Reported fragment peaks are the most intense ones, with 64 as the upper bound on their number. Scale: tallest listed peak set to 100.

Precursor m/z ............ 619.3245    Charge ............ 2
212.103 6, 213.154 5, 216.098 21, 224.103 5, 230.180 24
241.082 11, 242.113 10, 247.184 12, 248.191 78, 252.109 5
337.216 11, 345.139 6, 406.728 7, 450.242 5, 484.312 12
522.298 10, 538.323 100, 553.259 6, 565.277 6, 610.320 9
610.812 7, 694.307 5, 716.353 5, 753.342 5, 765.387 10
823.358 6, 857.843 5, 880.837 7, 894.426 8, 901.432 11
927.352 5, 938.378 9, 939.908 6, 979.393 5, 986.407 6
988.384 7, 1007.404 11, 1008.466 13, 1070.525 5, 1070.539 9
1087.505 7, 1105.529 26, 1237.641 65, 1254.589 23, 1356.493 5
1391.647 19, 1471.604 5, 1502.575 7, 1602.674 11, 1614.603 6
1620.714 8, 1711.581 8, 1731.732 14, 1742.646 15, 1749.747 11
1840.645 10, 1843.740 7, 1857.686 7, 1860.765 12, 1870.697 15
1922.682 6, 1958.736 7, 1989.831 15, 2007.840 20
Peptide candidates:
#1 K[+4.0251]PNEGADGQWK[+4.0251]: 0.99
Theoretical neutral mass: 1236.6339 Da; Error: +0.5 ppm; Cleavages seen: 7 of 10; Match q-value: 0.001; From protein: SERPINE1 mRNA-binding protein 1 (SERBP1, Q8NC51); Order taken from the database: G5-D7, G8-Q9
What each peak is: [(337.216, "y2"), (522.298, "y4"), (765.387, "y7"), (894.426, "y8"), (1008.466, "y9"), (1105.529, "y10"), (553.259, "y10²⁺"), (230.180, "b2"), (716.353, "b7"), (901.432, "b9"), (1087.505, "b10"), (213.154, "b2-NH3"), (610.320, "parent-H2O²⁺"), (610.812, "parent-NH3²⁺"), (1237.641, "parent")]

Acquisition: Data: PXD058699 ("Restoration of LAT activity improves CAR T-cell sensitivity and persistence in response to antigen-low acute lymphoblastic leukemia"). The biological material was derived from Homo sapiens. Protein digestion was performed with trypsin. Instrument | Q Exactive HF-X. Multiply charged fragments may be listed at their singly charged m/z, since the data were charge-deconvoluted.